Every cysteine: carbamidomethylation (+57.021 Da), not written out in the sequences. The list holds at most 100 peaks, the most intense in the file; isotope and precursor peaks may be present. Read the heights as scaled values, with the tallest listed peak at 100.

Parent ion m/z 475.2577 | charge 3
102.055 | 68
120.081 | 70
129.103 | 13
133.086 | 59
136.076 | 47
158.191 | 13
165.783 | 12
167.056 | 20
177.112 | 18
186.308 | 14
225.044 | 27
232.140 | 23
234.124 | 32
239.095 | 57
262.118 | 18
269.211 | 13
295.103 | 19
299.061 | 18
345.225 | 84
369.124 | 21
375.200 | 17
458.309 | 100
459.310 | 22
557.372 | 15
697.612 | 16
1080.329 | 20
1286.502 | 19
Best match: NFIAYEEVLLGR - secure, 99%
Modified residues: none; Calculated mass: 1422.7507 Da; Matched intensity: 58%; Bond coverage: 6 of 11; Residues whose order the peaks leave open: N1-F2, A4-E7, G11-R12
What each peak is: 102.055 = imm E; 120.081 = imm F; 136.076 = imm Y; 232.140 = y2; 234.124 = a2; 262.118 = b2; 345.225 = y3; 375.200 = b3; 458.309 = y4; 459.310 = y4 M+1; 557.372 = y5

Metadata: Sample conditions: organism: Helicobacter pylori. Enzyme used for proteolysis: trypsin.